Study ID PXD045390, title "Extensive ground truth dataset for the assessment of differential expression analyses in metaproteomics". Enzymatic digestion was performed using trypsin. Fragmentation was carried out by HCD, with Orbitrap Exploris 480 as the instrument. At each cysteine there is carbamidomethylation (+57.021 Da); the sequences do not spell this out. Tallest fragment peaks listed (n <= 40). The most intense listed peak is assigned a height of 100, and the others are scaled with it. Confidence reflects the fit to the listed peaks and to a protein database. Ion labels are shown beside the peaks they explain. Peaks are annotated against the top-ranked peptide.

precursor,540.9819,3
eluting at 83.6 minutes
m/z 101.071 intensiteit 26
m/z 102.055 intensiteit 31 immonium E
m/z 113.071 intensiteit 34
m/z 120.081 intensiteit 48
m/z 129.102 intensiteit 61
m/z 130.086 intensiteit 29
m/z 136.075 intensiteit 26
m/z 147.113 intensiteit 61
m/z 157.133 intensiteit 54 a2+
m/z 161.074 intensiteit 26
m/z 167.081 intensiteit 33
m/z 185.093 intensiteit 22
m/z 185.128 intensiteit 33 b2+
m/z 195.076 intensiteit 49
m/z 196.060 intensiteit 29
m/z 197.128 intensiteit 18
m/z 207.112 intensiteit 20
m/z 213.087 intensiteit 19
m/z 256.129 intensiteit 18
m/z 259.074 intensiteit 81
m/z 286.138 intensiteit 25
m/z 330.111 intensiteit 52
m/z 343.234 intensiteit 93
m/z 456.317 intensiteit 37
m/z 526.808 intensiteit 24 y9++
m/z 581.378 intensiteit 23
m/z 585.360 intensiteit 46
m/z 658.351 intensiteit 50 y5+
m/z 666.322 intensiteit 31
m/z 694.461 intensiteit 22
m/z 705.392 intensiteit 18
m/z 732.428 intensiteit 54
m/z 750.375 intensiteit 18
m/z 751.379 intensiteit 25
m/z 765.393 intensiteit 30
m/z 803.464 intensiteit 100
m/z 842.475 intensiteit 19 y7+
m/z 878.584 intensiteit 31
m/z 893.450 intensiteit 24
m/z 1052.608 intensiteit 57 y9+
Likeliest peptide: LAGEVVPIAIPEEKR (90%)
Elemental formula: C73H125N19O22
Calculated monoisotopic mass: 1619.9247 Da
Error: -0.5 ppm
Backbone bonds with an ion: 4 of 14
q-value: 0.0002
Order taken from the database: L1-A2, G3-V6, P7-I8, A9-I10, P11-R15
Probably co-isolated: EM(ox)AFELPVK/2 at m/z 540.28, with y1+ at 147.113 | y3+ at 343.234 | y4+ at 456.317 | y5+ at 585.360 | y6+ at 732.428 | y7+ at 803.464